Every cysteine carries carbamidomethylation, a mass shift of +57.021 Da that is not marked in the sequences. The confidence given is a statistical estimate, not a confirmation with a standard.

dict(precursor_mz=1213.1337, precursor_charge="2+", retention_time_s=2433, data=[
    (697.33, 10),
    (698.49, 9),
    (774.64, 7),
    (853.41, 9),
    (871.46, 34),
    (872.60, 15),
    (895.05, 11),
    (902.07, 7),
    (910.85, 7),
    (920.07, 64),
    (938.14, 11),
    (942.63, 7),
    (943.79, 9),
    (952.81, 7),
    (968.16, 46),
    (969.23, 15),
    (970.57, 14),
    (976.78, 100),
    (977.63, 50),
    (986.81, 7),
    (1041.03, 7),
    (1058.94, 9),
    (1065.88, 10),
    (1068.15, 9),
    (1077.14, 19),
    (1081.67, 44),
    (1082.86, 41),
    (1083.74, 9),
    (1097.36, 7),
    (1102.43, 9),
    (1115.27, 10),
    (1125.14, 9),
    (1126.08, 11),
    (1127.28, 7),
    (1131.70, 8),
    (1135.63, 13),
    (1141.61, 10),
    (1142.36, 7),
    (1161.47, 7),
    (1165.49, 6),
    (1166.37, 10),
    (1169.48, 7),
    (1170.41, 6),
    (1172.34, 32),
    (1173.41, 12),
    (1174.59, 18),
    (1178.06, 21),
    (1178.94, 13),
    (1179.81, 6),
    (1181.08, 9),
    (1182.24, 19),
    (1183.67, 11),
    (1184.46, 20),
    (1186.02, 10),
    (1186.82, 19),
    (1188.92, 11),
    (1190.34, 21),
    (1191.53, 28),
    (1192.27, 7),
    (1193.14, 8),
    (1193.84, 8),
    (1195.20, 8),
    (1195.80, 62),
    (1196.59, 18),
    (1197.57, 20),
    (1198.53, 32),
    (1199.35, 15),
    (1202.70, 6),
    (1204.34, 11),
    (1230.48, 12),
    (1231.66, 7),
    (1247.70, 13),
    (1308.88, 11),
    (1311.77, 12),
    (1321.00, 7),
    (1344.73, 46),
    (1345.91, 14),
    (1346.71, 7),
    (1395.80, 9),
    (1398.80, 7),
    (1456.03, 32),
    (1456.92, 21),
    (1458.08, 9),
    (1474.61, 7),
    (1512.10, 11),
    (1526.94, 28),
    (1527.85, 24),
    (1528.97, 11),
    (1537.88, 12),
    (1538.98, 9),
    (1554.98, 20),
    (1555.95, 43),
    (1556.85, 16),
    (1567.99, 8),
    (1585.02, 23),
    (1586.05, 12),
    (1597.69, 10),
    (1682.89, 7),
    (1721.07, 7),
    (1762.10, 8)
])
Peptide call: SGSIENPREFINPLPHISYVR (confident)
Monoisotopic mass: 2424.2550 Da
Precursor mass error: -0.9 ppm
Explained intensity: 31%
Bonds covered: 8 of 20
Taxon: Staphylococcus aureus
Observed mass: 2424.253 Da
Order not shown by the fragments: S1-E5, N6-R8, P13-L14, H16-R21
Identified fragments:
774.64 → y6
871.46 → y7
872.60 → y7 isotope
942.63 → a9
970.57 → b9
976.78 → y16++
1081.67 → y9
1195.80 → y10
1202.70 → a11
1204.34 → parent-H2O++
1308.88 → y11
1344.73 → b12
1345.91 → b12 isotope
1456.03 → y12
1456.92 → y12 isotope
1537.88 → b14-NH3
1538.98 → b14-NH3 isotope
1554.98 → b14
1567.99 → y13-NH3
1585.02 → y13
1586.05 → y13 isotope

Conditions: The material is from Staphylococcus aureus. The sample was digested using trypsin. Peptides were fragmented with CID and the spectra were recorded on LTQ Orbitrap Elite. MS2 resolution: low (0.5 m/z tolerance).